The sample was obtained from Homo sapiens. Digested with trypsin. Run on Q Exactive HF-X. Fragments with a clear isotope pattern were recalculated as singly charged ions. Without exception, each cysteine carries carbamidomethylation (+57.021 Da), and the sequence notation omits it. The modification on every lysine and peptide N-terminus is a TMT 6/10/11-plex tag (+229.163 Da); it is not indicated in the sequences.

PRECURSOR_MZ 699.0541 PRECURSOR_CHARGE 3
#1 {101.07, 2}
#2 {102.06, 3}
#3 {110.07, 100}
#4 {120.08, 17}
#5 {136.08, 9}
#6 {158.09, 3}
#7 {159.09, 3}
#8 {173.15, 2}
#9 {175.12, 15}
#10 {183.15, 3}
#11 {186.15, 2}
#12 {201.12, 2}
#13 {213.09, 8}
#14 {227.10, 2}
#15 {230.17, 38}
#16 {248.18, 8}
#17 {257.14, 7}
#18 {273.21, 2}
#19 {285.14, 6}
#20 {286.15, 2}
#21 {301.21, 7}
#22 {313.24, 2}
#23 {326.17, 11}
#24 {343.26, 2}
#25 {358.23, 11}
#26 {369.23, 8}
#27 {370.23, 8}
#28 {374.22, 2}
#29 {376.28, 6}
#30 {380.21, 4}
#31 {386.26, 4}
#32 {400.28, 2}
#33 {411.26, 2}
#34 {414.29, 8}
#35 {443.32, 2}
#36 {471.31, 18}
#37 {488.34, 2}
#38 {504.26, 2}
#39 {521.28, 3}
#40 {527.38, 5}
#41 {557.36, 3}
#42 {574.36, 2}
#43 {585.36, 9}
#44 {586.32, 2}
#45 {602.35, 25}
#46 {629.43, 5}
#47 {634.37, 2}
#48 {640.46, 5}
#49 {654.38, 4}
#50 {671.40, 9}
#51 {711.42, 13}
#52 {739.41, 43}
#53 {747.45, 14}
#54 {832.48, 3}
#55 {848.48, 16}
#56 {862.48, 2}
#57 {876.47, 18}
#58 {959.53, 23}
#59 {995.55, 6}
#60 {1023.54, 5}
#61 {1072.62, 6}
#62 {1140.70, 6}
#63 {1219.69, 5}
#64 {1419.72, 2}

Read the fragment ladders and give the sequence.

The precursor is at m/z 699.0541, its charge is 3+, and its neutral mass is 2094.140 Da.

Series: y; read from: C-terminus; start: water plus a proton (19.018):
y1 175.12: +156.10 = R
y3 374.22: +199.10 = a gap, perhaps A + Q
y4 521.28: +147.06 = F
y5 634.37: +113.09 = L/I
y6 747.45: +113.08 = L/I
y7 862.48: +115.03 = D
y8 959.53: +97.05 = P
y9 1072.62: +113.09 = L/I
y10 1219.69: +147.07 = F
Step from the last y ion to MH+: 875.46 = a gap, left open

b series read N-terminus first; origin at a proton (1.007):
b1 358.23: +357.22 = Q with the terminal +229.16
b2 471.31: +113.08 = L/I
b3 602.35: +131.04 = M
b4 739.41: +137.06 = H
b5 876.47: +137.06 = H
b6 1023.54: +147.07 = F

Putting the steps together: QLMHHFLPDLLF[199.10 Da]R. This is not a full sequence. L is written for L/I.

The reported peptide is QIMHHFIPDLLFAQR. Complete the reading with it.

199.10 = AQ (calculated 199.096)
Total: 2094.140 Da calculated, 2094.140 Da from the precursor.

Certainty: 0.99
Explained peaks: imm. H 110.07, b4 739.41, whole tag 230.17, b3 602.35, y8 959.53, b5 876.47, b2 471.31, imm. F 120.08, a5 848.48, y1 175.12, y6 747.45, a4 711.42, internal IPD 326.17, b1 358.23, internal PD 213.09, internal HF-CO 257.14, internal HF 285.14, y9 1072.62, a6 995.55, b6 1023.54, y10 1219.69, y1-NH3 158.09, y4 521.28, imm. Q 101.07, a2 443.32, a3 574.36, y2-NH3 286.15, y7 862.48, y3 374.22, internal PDLLF 586.32, y4-NH3 504.26, y5 634.37